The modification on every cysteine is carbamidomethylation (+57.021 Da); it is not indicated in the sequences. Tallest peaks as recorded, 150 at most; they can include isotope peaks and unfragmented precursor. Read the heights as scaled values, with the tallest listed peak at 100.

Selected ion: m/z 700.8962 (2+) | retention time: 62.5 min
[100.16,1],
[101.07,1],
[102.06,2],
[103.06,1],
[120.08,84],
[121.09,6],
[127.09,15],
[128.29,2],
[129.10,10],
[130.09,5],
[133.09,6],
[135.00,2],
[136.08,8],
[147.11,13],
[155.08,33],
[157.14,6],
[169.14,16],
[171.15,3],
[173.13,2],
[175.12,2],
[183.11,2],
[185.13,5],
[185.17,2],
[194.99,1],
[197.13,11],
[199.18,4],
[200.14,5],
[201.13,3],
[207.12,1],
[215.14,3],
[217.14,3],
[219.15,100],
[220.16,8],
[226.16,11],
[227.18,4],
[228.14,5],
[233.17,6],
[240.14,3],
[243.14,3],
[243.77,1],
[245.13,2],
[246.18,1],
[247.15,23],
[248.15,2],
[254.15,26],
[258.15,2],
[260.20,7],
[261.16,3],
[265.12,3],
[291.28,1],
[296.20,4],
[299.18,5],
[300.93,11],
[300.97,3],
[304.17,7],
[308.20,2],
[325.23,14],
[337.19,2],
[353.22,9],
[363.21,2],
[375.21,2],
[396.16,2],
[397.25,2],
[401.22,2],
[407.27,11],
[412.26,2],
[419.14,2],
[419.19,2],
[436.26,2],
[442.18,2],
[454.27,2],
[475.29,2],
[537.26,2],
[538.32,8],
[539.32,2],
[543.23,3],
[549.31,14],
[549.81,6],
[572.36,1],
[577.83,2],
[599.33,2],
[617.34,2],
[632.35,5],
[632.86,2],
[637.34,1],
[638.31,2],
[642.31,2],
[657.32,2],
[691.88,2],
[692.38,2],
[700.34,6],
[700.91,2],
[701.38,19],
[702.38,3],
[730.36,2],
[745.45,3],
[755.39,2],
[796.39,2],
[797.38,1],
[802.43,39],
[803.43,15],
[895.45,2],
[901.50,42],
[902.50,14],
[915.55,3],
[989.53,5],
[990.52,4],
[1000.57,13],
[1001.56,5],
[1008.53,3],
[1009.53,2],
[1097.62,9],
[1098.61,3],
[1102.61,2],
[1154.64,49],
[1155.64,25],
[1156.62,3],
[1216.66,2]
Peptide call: FVGPVVTYMFLK
Conf.: very strong, 99%
Runners-up: none close
Modified residues: none
Formula: C70H105N13O15S
Calculated monoisotopic mass: 1399.7574 Da
Matched intensity: 75%
Bonds covered: 9 of 11
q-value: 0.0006
Protein match: DNA-3-methyladenine glycosylase (BTBSAS_110034, A0A1D2JX38)
Protein positions: 149-160
Neutral mass: 1399.778 Da
Annotation: 147.11 (y1), 260.20 (y2), 407.27 (y3), 538.32 (y4), 802.43 (y6), 901.50 (y7), 1000.57 (y8), 1097.62 (y9), 549.31 (y9²⁺), 1154.64 (y10), 577.83 (y10²⁺), 247.15 (b2), 304.17 (b3), 401.22 (b4), 129.10 (y1-H2O), 130.09 (y1-NH3), 219.15 (a2), 691.88 (precursor-H2O²⁺), 692.38 (precursor-NH3²⁺), 127.09 (int(GP-CO)), 155.08 (int(GP)), 169.14 (int(PV-CO)), 173.13 (int(VT-CO)), 183.11 (int(VT-H2O)), 197.13 (int(PV)), 201.13 (int(VT)), 233.17 (int(FL-CO)), 254.15 (int(VGP)), 261.16 (int(FL)), 265.12 (int(TY)), 296.20 (int(PVV)), 353.22 (int(VGPV)), 396.16 (int(TYM)), 397.25 (int(PVVT)), 442.18 (int(YMF)), 543.23 (int(TYMF)), 120.08 (Imm-F), 136.08 (Imm-Y), 121.09 (Imm-F M+1), 220.16 (a2 M+1), 248.15 (b2 M+1), 539.32 (y4 M+1), 549.81 (y9²⁺ M+1), 803.43 (y6 M+1), 902.50 (y7 M+1), 1001.56 (y8 M+1), 1098.61 (y9 M+1), 1155.64 (y10 M+1)

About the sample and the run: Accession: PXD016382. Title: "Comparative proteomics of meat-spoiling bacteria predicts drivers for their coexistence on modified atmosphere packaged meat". Recorded for this sample: material: bacterial cells; medium: meat simulation medium; time: exponential growth phase. Proteolytic enzyme: trypsin. Setup: Q Exactive HF-X, HCD.